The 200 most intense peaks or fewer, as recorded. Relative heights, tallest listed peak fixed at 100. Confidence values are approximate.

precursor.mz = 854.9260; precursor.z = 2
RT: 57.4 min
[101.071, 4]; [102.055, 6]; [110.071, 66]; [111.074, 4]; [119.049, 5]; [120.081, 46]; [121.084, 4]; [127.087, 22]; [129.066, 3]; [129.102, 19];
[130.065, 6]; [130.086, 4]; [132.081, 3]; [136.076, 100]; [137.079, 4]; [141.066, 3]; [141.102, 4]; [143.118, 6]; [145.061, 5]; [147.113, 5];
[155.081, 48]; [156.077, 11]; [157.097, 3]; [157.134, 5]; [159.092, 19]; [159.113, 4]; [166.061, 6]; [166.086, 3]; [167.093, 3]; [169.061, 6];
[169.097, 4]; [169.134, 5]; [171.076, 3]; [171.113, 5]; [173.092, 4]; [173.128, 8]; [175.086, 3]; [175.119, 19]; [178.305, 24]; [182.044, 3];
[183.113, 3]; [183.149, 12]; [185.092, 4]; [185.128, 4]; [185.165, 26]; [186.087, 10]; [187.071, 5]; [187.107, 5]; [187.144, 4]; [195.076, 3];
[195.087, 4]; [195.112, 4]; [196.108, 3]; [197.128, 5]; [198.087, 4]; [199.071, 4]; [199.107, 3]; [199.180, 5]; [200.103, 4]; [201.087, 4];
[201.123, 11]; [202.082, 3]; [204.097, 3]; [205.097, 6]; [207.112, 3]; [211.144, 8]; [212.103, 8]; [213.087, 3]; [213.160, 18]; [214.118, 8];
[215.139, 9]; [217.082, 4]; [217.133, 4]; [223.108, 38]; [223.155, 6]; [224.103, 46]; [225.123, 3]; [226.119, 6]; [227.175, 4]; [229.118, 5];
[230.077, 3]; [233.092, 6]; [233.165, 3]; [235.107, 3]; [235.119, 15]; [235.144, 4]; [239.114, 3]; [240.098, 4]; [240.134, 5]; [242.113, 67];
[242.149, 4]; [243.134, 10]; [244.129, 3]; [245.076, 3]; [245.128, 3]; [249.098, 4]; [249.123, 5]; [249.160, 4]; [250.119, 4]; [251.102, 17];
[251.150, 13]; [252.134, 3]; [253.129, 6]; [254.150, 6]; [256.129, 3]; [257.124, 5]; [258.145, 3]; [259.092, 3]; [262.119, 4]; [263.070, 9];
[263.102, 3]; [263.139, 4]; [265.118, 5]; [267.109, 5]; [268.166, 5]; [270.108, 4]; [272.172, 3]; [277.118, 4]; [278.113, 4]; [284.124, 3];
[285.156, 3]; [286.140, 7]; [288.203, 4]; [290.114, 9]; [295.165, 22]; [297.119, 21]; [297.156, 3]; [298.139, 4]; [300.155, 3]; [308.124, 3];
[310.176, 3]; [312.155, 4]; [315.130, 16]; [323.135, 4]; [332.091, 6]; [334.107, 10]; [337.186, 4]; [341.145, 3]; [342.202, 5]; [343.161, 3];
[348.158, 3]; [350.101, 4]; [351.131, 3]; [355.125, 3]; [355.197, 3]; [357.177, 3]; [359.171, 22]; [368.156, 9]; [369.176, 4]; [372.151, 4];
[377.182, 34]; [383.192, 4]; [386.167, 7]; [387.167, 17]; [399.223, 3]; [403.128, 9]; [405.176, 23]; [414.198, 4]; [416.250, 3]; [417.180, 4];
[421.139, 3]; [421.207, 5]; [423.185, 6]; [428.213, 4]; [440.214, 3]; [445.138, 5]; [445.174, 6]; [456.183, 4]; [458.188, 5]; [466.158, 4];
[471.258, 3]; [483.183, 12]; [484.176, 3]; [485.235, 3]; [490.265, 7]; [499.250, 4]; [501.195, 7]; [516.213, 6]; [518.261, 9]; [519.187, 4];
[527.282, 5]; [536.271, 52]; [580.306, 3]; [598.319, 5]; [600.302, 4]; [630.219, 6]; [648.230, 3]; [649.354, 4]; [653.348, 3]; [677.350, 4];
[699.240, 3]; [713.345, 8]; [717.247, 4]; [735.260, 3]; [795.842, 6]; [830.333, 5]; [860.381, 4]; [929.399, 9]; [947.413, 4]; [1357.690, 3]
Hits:
1. VIEGQADM(+15.99)SILPGSYL	high, 85%
Modifications: oxidation on M8 | Formula: C75H121N17O26S | Cleavages seen: 11 of 15 | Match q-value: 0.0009 | Species: Scylla paramamosain | Measured neutral mass: 1707.837 Da
Matched peaks:
mz,ion
101.071,imm(Q)
102.055,imm(E)
136.076,imm(Y)
137.079,imm(Y) isotope
185.165,a2
213.160,b2
224.103,internal-PGS-H2O
242.113,internal-PGS
257.124,internal-GQA
268.166,internal-LPG
290.114,internal-GSY-H2O
295.165,y2
297.119,internal-EGQ-H2O
300.155,internal-IEG
308.124,internal-GSY
315.130,internal-EGQ
332.091,internal-DM(+15.99)S-H2O
334.107,internal-ADM(+15.99)
342.202,b3
348.158,internal-M(+15.99)SI
350.101,internal-DM(+15.99)S
355.197,internal-LPGS
372.151,internal-GQAD
386.167,internal-EGQA
399.223,b4
405.176,internal-PGSY
421.139,internal-ADM(+15.99)S
421.207,y4-H2O
428.213,internal-IEGQ
518.261,y5-H2O
527.282,b5
536.271,y5
580.306,b6-H2O
598.319,b6
649.354,y6
713.345,b7
860.381,b8
929.399,b9-H2O
947.413,b9

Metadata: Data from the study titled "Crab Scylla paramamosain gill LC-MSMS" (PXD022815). This one is from Scylla paramamosain. Digested with trypsin. Setup: Orbitrap Fusion Lumos, HCD.